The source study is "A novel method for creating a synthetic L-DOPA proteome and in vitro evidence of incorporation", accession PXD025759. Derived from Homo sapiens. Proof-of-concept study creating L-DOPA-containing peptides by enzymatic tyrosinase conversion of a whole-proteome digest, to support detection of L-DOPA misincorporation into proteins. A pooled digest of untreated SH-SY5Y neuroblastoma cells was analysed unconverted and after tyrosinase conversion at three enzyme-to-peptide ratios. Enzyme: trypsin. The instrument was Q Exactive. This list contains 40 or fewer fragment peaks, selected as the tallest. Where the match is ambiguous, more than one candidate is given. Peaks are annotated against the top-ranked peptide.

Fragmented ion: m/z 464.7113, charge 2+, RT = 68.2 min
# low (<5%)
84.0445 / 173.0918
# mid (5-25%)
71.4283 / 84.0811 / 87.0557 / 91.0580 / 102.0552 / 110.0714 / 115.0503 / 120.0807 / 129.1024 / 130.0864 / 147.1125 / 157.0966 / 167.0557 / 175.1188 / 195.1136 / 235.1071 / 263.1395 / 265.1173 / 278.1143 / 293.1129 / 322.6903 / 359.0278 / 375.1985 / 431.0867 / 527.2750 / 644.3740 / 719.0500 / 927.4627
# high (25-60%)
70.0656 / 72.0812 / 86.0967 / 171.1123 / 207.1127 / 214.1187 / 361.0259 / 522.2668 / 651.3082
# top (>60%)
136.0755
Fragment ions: 175.1188 = y1 +R, 375.1985 = y3 +AE, 522.2668 = y4 +F, 651.3082 = y5 +E, 115.0503 = b1 +[Carbamyl]-A, 278.1143 = b2 +Y, 87.0557 = a1, 84.0445 = E-H2O immonium, 102.0552 = E immonium, 120.0807 = F immonium, 136.0755 = Y immonium
Candidate sequences:
* [Carbamyl]-AYEFAER (0.85)
Chemical formula: C41H57N11O14 | Error: -0.6 ppm | Explained intensity: 36% | Cleavages seen: 5 of 6 | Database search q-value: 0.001 | Measured neutral mass: 927.408 Da | Residues whose order the peaks leave open: A5-E6